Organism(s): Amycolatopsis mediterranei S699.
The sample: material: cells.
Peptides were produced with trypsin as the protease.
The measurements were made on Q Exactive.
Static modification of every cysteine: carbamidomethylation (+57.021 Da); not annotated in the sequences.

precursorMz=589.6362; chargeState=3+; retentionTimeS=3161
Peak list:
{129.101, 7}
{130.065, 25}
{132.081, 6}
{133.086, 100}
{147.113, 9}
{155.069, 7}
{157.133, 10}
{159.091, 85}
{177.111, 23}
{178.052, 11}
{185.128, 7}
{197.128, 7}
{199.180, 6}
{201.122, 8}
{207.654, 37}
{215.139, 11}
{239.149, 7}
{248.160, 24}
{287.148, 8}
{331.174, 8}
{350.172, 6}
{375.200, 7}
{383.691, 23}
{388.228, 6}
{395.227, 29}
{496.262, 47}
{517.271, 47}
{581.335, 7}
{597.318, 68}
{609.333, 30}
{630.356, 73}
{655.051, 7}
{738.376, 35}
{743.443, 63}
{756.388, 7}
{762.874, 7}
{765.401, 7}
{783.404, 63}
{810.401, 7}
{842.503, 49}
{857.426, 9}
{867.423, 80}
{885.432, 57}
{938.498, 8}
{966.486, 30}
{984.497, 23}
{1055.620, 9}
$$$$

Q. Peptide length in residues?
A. Its length is 14 residues.

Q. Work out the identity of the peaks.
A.
- 147.113: y1
- 248.160: y2
- 395.227: y3
- 597.318: y5
- 783.404: y6
- 762.874: y12++
- 756.388: b6
- 885.432: b7
- 984.497: b8
- 129.101: y1-H2O
- 765.401: y6-H2O
- 383.691: y6-NH3++
- 609.333: b5-H2O
- 738.376: b6-H2O
- 867.423: b7-H2O
- 966.486: b8-H2O
- 215.139: a2
- 350.172: internal TTF
- 159.091: Imm-W

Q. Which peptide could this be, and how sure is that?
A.
  ELDRLEEVWTTFTK | 0.99

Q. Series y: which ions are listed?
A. y1, y2, y3, y5, y6 and y12.

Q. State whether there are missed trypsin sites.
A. Number missed: 1, directly after R4.